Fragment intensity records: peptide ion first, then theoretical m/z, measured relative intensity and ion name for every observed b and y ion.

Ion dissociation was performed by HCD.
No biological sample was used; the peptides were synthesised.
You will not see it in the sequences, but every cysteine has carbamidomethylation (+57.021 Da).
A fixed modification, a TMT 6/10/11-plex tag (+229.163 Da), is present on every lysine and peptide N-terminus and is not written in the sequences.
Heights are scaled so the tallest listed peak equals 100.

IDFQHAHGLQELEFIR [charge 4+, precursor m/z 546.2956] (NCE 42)
175.119 56 y1
218.139 1 y3++
288.203 18 y2
343.254 9 b1
360.193 18 b7+++
379.200 8 b8+++
416.894 1 b9+++
435.271 60 y3
435.737 45 b5++
458.281 62 b2
459.581 3 b10+++
471.256 27 b6++
539.785 32 b7++
540.289 19 b12+++
564.314 77 y4
568.296 100 b8++
605.350 19 b3
624.838 25 b9++
677.398 35 y5
688.867 19 b10++
733.408 54 b4
753.389 7 b11++
806.441 19 y6
870.467 26 b5
934.499 5 y7
941.504 28 b6
1078.563 1 b7
1104.605 2 y9

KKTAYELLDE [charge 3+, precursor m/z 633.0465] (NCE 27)
148.060 34 y1
263.087 81 y2
294.218 3 b1++
376.171 12 y3
472.847 3 b2++
558.889 9 b4++
640.421 12 b5++
704.942 72 b6++
761.484 100 b7++
818.026 53 b8++
875.540 31 b9++

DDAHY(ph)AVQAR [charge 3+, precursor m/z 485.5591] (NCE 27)
175.119 19 y1
246.156 7 y2
334.664 75 b4++
345.197 5 b1
374.215 15 y3
456.179 72 b5++
460.224 77 b2
462.708 29 y7++
473.283 19 y4
491.697 42 b6++
498.227 100 y8++
531.261 51 b3
541.231 18 b7++
544.320 53 y5
555.740 9 y9++
605.261 12 b8++
640.779 4 b9++
668.320 8 b4
787.350 55 y6

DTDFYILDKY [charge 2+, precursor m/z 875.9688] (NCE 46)
345.197 20 b1
446.245 7 b2
539.339 17 y2
561.272 100 b3
654.366 4 y3
708.340 35 b4
767.450 4 y4
871.404 22 b5
880.534 3 y5
984.488 5 b6
1043.597 1 y6
1212.599 2 b8

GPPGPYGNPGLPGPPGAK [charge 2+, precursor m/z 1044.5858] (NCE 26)
287.192 7 b1
376.276 15 y1
384.244 5 b2
447.313 3 y2
538.319 7 b4
601.387 4 y4
698.440 21 y5
755.461 6 y6
775.930 1 y14++
798.435 6 b6
852.514 100 y7
855.456 3 b7
901.494 44 y17++
965.598 3 y8
969.499 32 b8
1022.620 2 y9
1066.552 1 b9
1119.672 20 y10
1123.573 4 b10
1233.715 1 y11
1236.657 43 b11
1290.737 2 y12
1390.732 4 b13
1712.896 1 b17

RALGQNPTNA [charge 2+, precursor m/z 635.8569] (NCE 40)
204.098 22 y2
305.146 6 y3
378.240 21 b5++
386.271 14 b1
402.198 18 y4
435.261 100 b6++
457.308 3 b2
483.788 40 b7++
534.312 36 b8++
570.393 6 b3
591.333 20 b9++
627.414 10 b4
755.473 29 b5
869.515 85 b6

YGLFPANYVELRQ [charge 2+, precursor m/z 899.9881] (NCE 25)
147.076 4 y1
303.178 4 y2
393.234 41 b1
416.262 59 y3
450.255 14 b2
545.304 8 y4
563.339 61 b3
618.822 2 y10++
710.407 100 b4
807.436 11 y6
826.954 74 b12++
878.497 13 b6
921.479 4 y7
992.540 14 b7
1089.569 87 y9
1155.604 8 b8
1236.637 38 y10
1254.672 9 b9
1349.721 7 y11
1383.715 35 b10
1406.743 29 y12
1496.799 5 b11

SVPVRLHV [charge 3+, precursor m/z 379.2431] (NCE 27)
118.086 34 y1
255.145 9 y2
317.202 23 b1
360.729 12 y6++
368.229 3 y3
384.750 68 b5++
416.271 49 b2
441.292 38 b6++
509.822 100 b7++
524.330 8 y4
612.392 3 b4
623.399 7 y5
720.452 12 y6

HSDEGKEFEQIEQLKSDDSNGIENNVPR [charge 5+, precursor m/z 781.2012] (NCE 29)
175.119 31 y1
184.118 3 b1++
186.124 3 y3++
227.634 3 b2++
272.172 69 y2
285.148 24 b3++
349.669 9 b4++
367.229 30 b1
371.240 15 y3
371.542 26 b6+++
378.180 7 b5++
414.556 45 b7+++
454.261 13 b2
463.579 11 b8+++
485.283 21 y4
506.593 14 b9+++
549.279 8 b10+++
556.809 35 b6++
569.288 40 b3
599.326 54 y5
621.330 71 b7++
694.864 32 b8++
698.331 13 b4
710.369 15 b14+++
728.369 100 y6
755.352 4 b5
759.385 74 b9++

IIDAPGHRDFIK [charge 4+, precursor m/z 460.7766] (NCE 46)
343.254 68 b1
348.877 1 y6+++
376.276 44 y1
400.235 1 y8+++
454.282 5 y5++
456.338 32 b2
489.360 11 y2
522.811 7 y6++
551.322 30 y7++
571.365 100 b3
599.848 17 y8++
602.835 2 b9++
635.367 1 y9++
636.428 9 y3
642.402 6 b4
751.455 7 y4

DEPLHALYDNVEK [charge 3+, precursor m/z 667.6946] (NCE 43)
345.197 12 b1
376.276 23 y1
411.221 53 b5++
446.740 20 b6++
474.240 26 b2
503.282 2 b7++
505.318 20 y2
571.292 23 b3
604.387 8 y3
642.327 2 b9++
684.377 100 b4
718.430 11 y4
821.435 3 b5
833.457 7 y5
892.473 1 b6
996.520 5 y6
1109.604 2 y7
1180.641 1 y8

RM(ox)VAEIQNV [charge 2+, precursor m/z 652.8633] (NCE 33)
232.129 44 y2
360.188 19 y3
386.271 6 b1
416.731 50 b5++
473.272 25 y4
537.302 100 b7++
594.324 94 b8++
832.455 25 b5
945.539 25 b6
1073.598 19 b7

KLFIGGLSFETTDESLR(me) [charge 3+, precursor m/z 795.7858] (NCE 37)
189.135 42 y1
294.218 20 b1++
302.219 5 y2
350.760 38 b2++
389.251 22 y3
424.294 100 b3++
480.836 34 b4++
509.347 35 b5++
518.293 51 y4
537.857 76 b6++
587.428 13 b1
594.399 47 b7++
633.320 13 y5
637.915 52 b8++
700.512 11 b2
711.450 12 b9++
734.368 19 y6
775.971 20 b10++
826.495 6 b11++
835.416 35 y7
847.581 13 b3
934.532 8 b13++
960.665 7 b4
964.458 23 y8
1017.686 5 b5
1074.708 10 b6
1111.527 16 y9
1187.792 4 b7
1198.559 23 y10
1368.664 4 y12
1425.686 14 y13
1538.770 5 y14

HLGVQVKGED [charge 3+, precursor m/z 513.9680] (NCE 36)
134.045 7 y1
184.118 5 b1++
240.660 11 b2++
269.171 68 b3++
318.705 22 b4++
367.229 86 b1
382.734 64 b5++
432.269 4 b6++
480.313 27 b2
537.335 100 b3
610.898 7 b7++
636.403 58 b4
639.408 5 b8++
677.367 60 y4
764.462 15 b5
776.435 32 y5
904.494 8 y6